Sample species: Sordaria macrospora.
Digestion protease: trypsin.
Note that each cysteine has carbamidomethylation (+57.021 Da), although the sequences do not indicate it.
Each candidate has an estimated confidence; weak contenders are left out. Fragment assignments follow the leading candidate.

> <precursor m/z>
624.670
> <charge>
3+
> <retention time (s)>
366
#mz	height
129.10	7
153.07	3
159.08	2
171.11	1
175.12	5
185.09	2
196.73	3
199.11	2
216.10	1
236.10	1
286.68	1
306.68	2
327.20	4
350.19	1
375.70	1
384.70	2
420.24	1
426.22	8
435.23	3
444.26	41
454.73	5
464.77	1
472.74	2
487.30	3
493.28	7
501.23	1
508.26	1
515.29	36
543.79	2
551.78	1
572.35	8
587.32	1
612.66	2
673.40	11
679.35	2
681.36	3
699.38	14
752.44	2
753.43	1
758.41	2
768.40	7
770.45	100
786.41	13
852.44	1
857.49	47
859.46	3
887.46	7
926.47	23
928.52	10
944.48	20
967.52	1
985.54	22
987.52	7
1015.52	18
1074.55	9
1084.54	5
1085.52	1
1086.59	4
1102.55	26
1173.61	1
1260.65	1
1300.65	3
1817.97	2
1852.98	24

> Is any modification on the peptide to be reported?
No, none.

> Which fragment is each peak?
175.12 is y1 +R, 572.35 is y5, 286.68 is y5++, 673.40 is y6 +T, 770.45 is y7 +P, 857.49 is y8 +S, 928.52 is y9 +A, 464.77 is y9++, 985.54 is y10 +G, 493.28 is y10++, 1086.59 is y11 +T, 587.32 is y12++ +S, 1260.65 is y13 +S, 679.35 is y14++ +P, 444.26 is b4, 515.29 is b5 +A, 306.68 is b6++ +P, 699.38 is b7 +S, 350.19 is b7++, 786.41 is b8 +S, 887.46 is b9 +T, 944.48 is b10 +G, 472.74 is b10++, 1015.52 is b11 +A, 508.26 is b11++, 1102.55 is b12 +S, 551.78 is b12++, 1300.65 is b14 +PT, 752.44 is y7-H2O, 753.43 is y7-NH3, 420.24 is y8-H2O++, 967.52 is y10-H2O, 681.36 is b7-H2O, 768.40 is b8-H2O, 384.70 is b8-H2O++, 435.23 is b9-H2O++, 926.47 is b10-H2O, 1084.54 is b12-H2O, 1085.52 is b12-NH3, 487.30 is a5, 758.41 is a8, 859.46 is a9, 987.52 is a11, 1074.55 is a12, 159.08 is internal TG, 171.11 is internal VA, 185.09 is internal PS, 199.11 is internal PT, 216.10 is internal GAS, 327.20 is internal PTK, 501.23 is internal PSSTGA

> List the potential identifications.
{"RTSVAPSSTGASPTKPATR": "very high, 99%"}

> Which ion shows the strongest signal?
The annotation at m/z 770.45 is y7, which stands for the last 7 residues (PTKPATR), charge 1+.

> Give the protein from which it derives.
Uncharacterized protein (SMACR_03465, A0A8S8ZXP4), residues 174 to 192.